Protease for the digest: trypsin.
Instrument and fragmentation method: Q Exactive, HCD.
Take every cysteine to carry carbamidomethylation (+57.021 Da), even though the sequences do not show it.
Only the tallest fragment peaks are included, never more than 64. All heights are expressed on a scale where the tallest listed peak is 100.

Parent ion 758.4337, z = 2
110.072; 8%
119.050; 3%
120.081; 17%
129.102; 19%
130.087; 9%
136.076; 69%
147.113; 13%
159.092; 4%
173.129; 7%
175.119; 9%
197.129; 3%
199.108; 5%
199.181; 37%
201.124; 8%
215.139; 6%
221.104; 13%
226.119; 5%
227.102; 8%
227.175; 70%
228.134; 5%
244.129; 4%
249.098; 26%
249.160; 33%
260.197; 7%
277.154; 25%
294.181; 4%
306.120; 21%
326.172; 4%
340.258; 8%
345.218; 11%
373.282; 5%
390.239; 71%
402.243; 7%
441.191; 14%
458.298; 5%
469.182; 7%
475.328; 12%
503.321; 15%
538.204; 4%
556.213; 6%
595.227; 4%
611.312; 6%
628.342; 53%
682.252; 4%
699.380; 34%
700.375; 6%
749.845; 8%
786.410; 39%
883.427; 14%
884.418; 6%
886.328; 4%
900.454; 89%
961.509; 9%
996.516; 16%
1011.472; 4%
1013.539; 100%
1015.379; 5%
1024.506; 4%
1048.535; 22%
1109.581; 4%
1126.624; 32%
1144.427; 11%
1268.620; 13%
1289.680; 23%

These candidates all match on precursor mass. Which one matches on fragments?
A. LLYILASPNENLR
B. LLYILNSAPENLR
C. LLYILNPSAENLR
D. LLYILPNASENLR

Result: B, LLYILNSAPENLR. b and y ions that find a matching peak: 9 for A, 12 for B, 10 for C and 9 for D.

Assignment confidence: 99%
Ion assignments:
136.076  imm Y
175.119  y1
199.108  internal-PE-CO
199.181  a2
227.102  internal-PE
227.175  b2
228.134  internal-LN
249.160  internal-LY-CO
277.154  internal-LY
390.239  b3
402.243  y3
475.328  a4
503.321  b4
611.312  y5-NH3
628.342  y5
699.380  y6
786.410  y7
883.427  y8-NH3
900.454  y8
996.516  y9-NH3
1013.539  y9
1126.624  y10
1289.680  y11